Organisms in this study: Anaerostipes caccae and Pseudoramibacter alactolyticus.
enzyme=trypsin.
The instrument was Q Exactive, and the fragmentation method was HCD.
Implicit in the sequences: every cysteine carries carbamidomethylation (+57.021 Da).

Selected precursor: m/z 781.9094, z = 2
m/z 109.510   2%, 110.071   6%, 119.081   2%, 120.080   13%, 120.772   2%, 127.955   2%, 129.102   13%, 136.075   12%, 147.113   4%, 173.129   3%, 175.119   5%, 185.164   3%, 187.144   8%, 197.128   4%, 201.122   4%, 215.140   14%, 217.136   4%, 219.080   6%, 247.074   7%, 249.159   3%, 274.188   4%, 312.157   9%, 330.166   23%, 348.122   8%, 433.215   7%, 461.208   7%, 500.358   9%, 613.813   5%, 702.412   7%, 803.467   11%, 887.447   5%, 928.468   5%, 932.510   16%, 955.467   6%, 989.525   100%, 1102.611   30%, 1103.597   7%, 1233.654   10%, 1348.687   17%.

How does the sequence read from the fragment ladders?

At charge 2+, a precursor m/z of 781.9094 gives a neutral mass of 1561.804 Da.

y fragments, read from the C-terminus, starting with one water and one proton (19.018):
y1 175.119: +156.101 = R
y2 274.188: +99.069 = V
y4 500.358: +226.170 = tentatively L/I + L/I
y6 702.412: +202.054 = a gap, perhaps D + S
y7 803.467: +101.055 = T
y8 932.510: +129.043 = E
y9 989.525: +57.015 = G
y10 1102.611: +113.086 = L/I
y11 1233.654: +131.043 = M
y12 1348.687: +115.033 = D
How far from the last y ion to MH+? 214.12 = a gap, perhaps L/I + T

b-ion series, N-terminus onward, starting at 1.007 (a proton):
b2 215.140: +214.133 = a gap, perhaps L/I + T
b3 330.166: +115.026 = D
b4 461.208: +131.042 = M

So far the sequence reads [gap 214.133]DMLGET[gap 202.054][gap 226.170]VR, with masses in place of the unread parts. L is written for L/I.

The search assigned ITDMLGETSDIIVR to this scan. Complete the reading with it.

214.133 = IT (calculated 214.132)
202.054 = SD (calculated 202.059)
226.170 = II (calculated 226.168)
The peptide's calculated mass is 1561.802 Da.

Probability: 0.99
Assignments:
175.12 → y1
187.14 → a2
197.13 → b2-H2O
215.14 → b2
219.08 → int. DM-CO
247.07 → int. DM
274.19 → y2
312.16 → b3-H2O
330.17 → b3
348.12 → int. TDM
433.22 → a4
461.21 → b4
500.36 → y4
702.41 → y6
803.47 → y7
932.51 → y8
989.53 → y9
1102.61 → y10
1233.65 → y11
1348.69 → y12